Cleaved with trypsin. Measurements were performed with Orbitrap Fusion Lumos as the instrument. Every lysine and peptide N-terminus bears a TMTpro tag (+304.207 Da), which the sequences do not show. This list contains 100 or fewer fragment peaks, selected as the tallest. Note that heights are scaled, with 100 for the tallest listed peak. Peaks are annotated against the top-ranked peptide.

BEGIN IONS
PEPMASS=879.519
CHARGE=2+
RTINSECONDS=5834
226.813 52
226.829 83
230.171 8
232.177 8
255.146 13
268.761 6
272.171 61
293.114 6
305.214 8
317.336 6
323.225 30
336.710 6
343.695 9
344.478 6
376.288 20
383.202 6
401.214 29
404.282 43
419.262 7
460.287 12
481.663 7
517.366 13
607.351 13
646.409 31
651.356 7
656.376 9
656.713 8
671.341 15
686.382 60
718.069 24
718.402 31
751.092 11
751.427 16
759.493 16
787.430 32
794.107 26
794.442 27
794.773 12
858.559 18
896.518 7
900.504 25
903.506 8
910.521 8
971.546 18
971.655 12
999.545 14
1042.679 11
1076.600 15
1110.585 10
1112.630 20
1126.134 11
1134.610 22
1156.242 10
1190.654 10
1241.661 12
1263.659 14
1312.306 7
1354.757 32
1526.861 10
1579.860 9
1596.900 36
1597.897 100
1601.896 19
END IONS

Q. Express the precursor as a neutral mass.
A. That works out to 1757.023 Da: (m/z − 1.00728) × 2.

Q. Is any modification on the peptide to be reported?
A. No, none.

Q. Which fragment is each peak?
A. 272.171 is y2 +PR | 401.214 is y3 +E | 999.545 is y9 | 1112.630 is y10 +I | 1354.757 is y12 +LE | 404.282 is b1 +V | 517.366 is b2 +L | 646.409 is b3 +E | 759.493 is b4 +I | 858.559 is b5 +V | 1042.679 is b7 +LA | 255.146 is y2-NH3 | 383.202 is y3-H2O | 376.288 is a1 | 305.214 is cleaved tag

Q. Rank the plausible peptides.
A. VLEIVLASLDEPR (99%)

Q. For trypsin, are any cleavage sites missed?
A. It has none.

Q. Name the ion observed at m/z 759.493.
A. m/z 759.493: b4, the first 4 residues (VLEI), charge 1+.

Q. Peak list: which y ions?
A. y2, y3, y9, y10 and y12.